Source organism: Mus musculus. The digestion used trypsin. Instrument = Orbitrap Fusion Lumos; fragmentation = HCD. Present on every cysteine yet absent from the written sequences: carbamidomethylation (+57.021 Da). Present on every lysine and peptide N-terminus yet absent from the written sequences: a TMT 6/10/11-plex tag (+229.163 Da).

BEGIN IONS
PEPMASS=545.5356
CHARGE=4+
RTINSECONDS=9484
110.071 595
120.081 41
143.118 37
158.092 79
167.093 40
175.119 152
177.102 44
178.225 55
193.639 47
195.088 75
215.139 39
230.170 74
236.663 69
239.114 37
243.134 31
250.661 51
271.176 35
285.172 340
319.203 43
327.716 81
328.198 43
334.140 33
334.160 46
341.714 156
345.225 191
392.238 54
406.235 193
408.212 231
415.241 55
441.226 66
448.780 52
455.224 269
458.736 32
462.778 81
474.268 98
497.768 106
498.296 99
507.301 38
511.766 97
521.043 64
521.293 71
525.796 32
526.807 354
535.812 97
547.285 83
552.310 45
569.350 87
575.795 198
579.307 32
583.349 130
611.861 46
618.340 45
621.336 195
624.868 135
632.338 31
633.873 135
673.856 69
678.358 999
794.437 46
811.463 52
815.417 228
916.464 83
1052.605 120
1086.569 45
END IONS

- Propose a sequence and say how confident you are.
  RNS[Phospho]IEIAGLTHGFEGLR (99%)

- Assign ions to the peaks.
  175.119 -> y1, 345.225 -> y3, 474.268 -> y4, 621.336 -> y5, 678.358 -> y6, 815.417 -> y7, 408.212 -> y7++, 916.464 -> y8, 458.736 -> y8++, 1086.569 -> y10, 579.307 -> y11++, 193.639 -> b1++, 250.661 -> b2++, 334.160 -> b3++, 455.224 -> b5++, 511.766 -> b6++, 547.285 -> b7++, 575.795 -> b8++, 632.338 -> b9++, 158.092 -> y1-NH3, 271.176 -> y2-NH3, 328.198 -> y3-NH3, 285.172 -> b3-H3PO4++, 341.714 -> b4-H3PO4++, 811.463 -> b5-H3PO4, 406.235 -> b5-H3PO4++, 462.778 -> b6-H3PO4++, 498.296 -> b7-H3PO4++, 1052.605 -> b8-H3PO4, 526.807 -> b8-H3PO4++, 583.349 -> b9-H3PO4++, 633.873 -> b10-H3PO4++, 673.856 -> b10-H2O++, 521.043 -> precursor-H3PO4++++, 167.093 -> int(HG-CO), 195.088 -> int(HG), 215.139 -> int(LT), 239.114 -> int(TH), 243.134 -> int(IE), 334.140 -> int(GFE), 110.071 -> imm(H), 120.081 -> imm(F), 230.170 -> intact tag, 521.293 -> precursor-H3PO4++++ M+1